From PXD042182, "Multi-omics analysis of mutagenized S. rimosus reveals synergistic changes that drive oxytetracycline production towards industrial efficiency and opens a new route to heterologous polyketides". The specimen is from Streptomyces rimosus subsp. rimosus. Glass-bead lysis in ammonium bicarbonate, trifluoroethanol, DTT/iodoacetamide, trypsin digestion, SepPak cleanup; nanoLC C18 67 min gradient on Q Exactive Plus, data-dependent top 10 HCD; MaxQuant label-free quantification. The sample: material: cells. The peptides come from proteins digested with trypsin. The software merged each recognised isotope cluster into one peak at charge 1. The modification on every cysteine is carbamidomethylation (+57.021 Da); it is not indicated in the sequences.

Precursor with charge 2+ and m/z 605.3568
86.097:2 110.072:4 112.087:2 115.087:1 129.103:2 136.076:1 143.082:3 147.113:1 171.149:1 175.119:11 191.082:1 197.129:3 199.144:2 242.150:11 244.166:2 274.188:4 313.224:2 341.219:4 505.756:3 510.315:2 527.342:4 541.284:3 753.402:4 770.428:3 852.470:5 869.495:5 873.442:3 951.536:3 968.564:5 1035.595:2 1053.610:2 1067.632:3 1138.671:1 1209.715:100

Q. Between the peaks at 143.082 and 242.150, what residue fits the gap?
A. The gap comes to 99.068. The residue that fits is valine (V), residue mass 99.068.

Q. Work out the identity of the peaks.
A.
ion	m/z
imm R-NH3	112.087
a2	115.087
b2	143.082
y1	175.119
b3	242.150
a4	313.224
b4	341.219
y4-NH3	510.315
y4	527.342
y6-NH3	753.402
y6	770.428
y7-NH3	852.470
y7	869.495
y8-NH3	951.536
y8	968.564
b10	1035.595
y9	1067.632
y10	1138.671
p	1209.715

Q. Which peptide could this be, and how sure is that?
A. AAVVVNEPVRR, probability 0.99

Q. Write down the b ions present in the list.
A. b2, b3, b4 and b10.

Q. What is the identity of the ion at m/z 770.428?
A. m/z 770.428 is identified as y6, representing the last 6 residues (NEPVRR), charge 1+.